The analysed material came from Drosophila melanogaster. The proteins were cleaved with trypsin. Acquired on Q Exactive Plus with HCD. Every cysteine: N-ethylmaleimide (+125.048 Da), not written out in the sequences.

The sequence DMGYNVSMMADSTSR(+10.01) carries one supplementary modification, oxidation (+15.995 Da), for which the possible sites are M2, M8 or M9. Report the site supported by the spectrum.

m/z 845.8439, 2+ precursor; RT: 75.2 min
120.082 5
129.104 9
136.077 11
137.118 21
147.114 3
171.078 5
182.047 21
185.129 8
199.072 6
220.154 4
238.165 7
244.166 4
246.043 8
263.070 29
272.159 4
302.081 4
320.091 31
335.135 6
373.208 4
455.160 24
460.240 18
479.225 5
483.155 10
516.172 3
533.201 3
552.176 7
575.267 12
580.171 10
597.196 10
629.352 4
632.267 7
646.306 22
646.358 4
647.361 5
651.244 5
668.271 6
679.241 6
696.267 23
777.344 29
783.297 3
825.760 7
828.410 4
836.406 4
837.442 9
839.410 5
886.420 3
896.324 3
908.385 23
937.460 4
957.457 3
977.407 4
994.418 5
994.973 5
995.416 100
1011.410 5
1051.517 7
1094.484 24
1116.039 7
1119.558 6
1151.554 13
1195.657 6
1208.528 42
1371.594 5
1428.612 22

The site that agrees with b3 at 320.091, y9 at 995.416 and y11 at 1208.528 is M2 and not M8. b3 at 320.091, y9 at 995.416 and y11 at 1208.528: consistent with M2, not with M9. The peptide is DM(+15.99)GYNVSMMADSTSR(+10.01), with the modification on M2.

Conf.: high, 99%
Peak labels: 995.416 y9; 1208.528 y11; 320.091 b3; 777.344 y7; 263.070 b2; 455.160 a4; 1094.484 y10; 696.267 b6; 908.385 y8; 646.306 y6; 1428.612 y13; 460.240 y4; 575.267 y5; 136.077 immonium Y; 597.196 b5; 580.171 b5-NH3; 483.155 b4; 185.129 y1; 632.267 b6-CH4SO; 199.072 b2-CH4SO; 335.135 int(GYN); 679.241 b6-NH3; 668.271 a6; 1371.594 y12; 272.159 y2; 373.208 y3; 977.407 y9-H2O; 302.081 b3-H2O; 896.324 b8-H2O; 533.201 b5-CH4SO; 783.297 b7